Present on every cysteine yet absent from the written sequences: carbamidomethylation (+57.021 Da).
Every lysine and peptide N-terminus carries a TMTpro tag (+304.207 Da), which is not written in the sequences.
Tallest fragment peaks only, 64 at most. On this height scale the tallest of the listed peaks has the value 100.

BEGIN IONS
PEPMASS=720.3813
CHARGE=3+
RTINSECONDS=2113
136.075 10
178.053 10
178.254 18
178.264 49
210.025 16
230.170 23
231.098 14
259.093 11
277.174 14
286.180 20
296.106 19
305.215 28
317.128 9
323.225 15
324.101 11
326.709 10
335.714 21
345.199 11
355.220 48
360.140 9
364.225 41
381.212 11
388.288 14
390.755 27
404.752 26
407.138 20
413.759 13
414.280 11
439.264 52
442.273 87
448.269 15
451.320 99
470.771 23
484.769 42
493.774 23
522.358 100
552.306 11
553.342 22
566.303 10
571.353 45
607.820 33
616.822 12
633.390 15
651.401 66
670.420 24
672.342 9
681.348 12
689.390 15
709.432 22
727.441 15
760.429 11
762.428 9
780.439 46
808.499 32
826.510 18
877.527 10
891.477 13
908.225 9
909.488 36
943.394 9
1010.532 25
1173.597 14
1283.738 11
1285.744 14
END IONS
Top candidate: H(+15.99)LVGVCYTEEEAK
Estimated confidence: 0.30
Not ruled out: something unlisted - 0.70
Observed mass: 2158.122 Da
Annotation: 522.358 = y2; 451.320 = y1; 651.401 = y3; 355.220 = b4-H2O++; 780.439 = y4; 571.353 = b2; 484.769 = b6-H2O++; 364.225 = b4++; 909.488 = y5; 808.499 = b5-H2O; 305.215 = tag ion; 404.752 = b5-H2O++; 1010.532 = y6; 670.420 = b3; 493.774 = b6++; 709.432 = b4-H2O; 553.342 = b2-H2O; 335.714 = b3++; 286.180 = b2++; 296.106 = int CY-CO; 826.510 = b5; 727.441 = b4; 633.390 = y3-H2O; 1173.597 = y7; 231.098 = int TE; 277.174 = b2-H2O++; 891.477 = y5-H2O; 413.759 = b5++; 681.348 = b9-H2O++; 616.822 = b8-H2O++; 259.093 = int EE; 324.101 = int CY; 136.075 = Imm-Y; 326.709 = b3-H2O++; 566.303 = b7-H2O++; 360.140 = int TEE; 762.428 = y4-H2O; 317.128 = int GVC

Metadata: Organism(s): Mus musculus. Conditions of this sample: material: heart. Proteolytic enzyme: trypsin. Spectra were acquired by HCD fragmentation; the instrument was Orbitrap Fusion Lumos.